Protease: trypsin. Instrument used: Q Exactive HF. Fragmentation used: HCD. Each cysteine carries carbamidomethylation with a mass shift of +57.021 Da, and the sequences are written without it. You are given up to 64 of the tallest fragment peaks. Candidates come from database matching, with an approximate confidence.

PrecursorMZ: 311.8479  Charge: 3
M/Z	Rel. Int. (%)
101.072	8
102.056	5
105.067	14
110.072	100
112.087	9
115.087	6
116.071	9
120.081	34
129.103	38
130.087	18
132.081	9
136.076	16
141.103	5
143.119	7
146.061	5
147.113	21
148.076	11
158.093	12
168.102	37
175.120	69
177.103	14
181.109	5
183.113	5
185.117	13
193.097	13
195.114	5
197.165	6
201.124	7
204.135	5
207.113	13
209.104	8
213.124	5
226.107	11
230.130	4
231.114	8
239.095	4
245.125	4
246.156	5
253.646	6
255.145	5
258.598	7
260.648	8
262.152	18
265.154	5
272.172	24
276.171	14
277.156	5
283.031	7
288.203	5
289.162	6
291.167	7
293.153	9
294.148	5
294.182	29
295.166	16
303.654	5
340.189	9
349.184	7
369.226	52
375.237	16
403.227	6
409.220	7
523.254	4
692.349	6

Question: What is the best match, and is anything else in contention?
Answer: KIDAHPPR
Assignment confidence: confident, 99%
Could also be: none close

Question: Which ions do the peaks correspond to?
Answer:
y1 175.120
y2 272.172
y3 369.226
y3²⁺ 185.117
y4²⁺ 253.646
y5²⁺ 289.162
y6 692.349
y1-NH3 158.093
y2-NH3 255.145
b3-NH3 340.189
imm. H 110.072
imm. R-NH3 112.087

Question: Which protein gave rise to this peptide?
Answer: Gelsolin (PAL_GLEAN10009800, L5K9J1), residues 661 to 668.

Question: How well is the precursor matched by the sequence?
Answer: The theoretical m/z is 311.8470, which gives an error of +2.9 ppm.

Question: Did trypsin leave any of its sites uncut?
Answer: 1, after K1.

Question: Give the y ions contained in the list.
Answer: y1, y2, y3, y4, y5 and y6.